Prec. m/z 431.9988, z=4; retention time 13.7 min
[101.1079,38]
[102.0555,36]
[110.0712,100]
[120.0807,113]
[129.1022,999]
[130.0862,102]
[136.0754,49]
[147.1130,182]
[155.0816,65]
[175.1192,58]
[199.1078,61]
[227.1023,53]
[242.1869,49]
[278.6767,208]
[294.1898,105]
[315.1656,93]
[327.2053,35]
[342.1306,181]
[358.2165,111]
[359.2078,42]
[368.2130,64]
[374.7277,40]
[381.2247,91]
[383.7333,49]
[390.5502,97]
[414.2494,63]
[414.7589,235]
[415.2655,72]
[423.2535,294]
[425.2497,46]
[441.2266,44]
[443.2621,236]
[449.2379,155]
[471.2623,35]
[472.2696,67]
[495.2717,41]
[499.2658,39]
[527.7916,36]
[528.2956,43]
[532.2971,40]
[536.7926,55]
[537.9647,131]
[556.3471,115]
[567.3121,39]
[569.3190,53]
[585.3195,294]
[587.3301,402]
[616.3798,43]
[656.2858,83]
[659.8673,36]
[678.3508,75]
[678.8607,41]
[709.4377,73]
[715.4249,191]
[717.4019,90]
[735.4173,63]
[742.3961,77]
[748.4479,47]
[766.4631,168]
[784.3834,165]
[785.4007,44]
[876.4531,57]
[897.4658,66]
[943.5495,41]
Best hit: IKKADPEDIKGVHFK
P(correct): 99%
Precursor mass error: +2.3 ppm; Intensity explained: 68%; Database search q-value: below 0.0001; Source protein: Glycosyl hydrolase family 98 putative carbohydrate-binding module domain-containing protein (Amuc_0026, B2UL84); Residues: 184-198; Taxon: Akkermansia muciniphila; Measured neutral mass: 1723.966 Da
Peak annotations:
[101.1079,38] <imm K>
[102.0555,36] <imm E>
[110.0712,100] <imm H>
[120.0807,113] <imm F>
[129.1022,999] <y1-H2O>
[130.0862,102] <y1-NH3>
[136.0754,49] <?>
[147.1130,182] <y1>
[155.0816,65] <?>
[175.1192,58] <?>
[199.1078,61] <int(PE-CO)>
[227.1023,53] <int(PE)>
[242.1869,49] <b2>
[278.6767,208] <b5^2>
[294.1898,105] <?>
[315.1656,93] <int(KAD)>
[327.2053,35] <b6^2>
[342.1306,181] <int(DPE)>
[358.2165,111] <y6^2>
[359.2078,42] <?>
[368.2130,64] <?>
[374.7277,40] <?>
[381.2247,91] <?>
[383.7333,49] <?>
[390.5502,97] <y10^3>
[414.2494,63] <?>
[414.7589,235] <y7^2>
[415.2655,72] <?>
[423.2535,294] <?>
[425.2497,46] <?>
[441.2266,44] <int(GVHF)>
[443.2621,236] <int(KKAD)>
[449.2379,155] <b8^2>
[471.2623,35] <?>
[472.2696,67] <y8^2>
[495.2717,41] <y13^3>
[499.2658,39] <?>
[527.7916,36] <y9-H2O^2>
[528.2956,43] <y9-H2O^2 M+1>
[532.2971,40] <?>
[536.7926,55] <y9^2>
[537.9647,131] <y14^3>
[556.3471,115] <b5>
[567.3121,39] <?>
[569.3190,53] <?>
[585.3195,294] <y10^2>
[587.3301,402] <y5>
[616.3798,43] <?>
[656.2858,83] <?>
[659.8673,36] <?>
[678.3508,75] <y12^2>
[678.8607,41] <?>
[709.4377,73] <?>
[715.4249,191] <y6>
[717.4019,90] <?>
[735.4173,63] <?>
[742.3961,77] <y13^2>
[748.4479,47] <?>
[766.4631,168] <?>
[784.3834,165] <?>
[785.4007,44] <?>
[876.4531,57] <?>
[897.4658,66] <b8>
[943.5495,41] <?>

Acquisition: The origin of the sample is Akkermansia muciniphila ATCC BAA-835. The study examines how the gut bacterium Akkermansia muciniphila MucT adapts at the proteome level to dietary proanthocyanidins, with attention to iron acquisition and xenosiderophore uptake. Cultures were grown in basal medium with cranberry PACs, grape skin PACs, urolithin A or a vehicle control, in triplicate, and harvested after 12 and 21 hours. Experimental condition: strain: MucT (ATCC BAA-835); material: cells; medium: basal medium; treatment: vehicle control; time: 21 h. Protease for the digest: trypsin. The measurements used Orbitrap Exploris 480 as the mass spectrometer and HCD for fragmentation.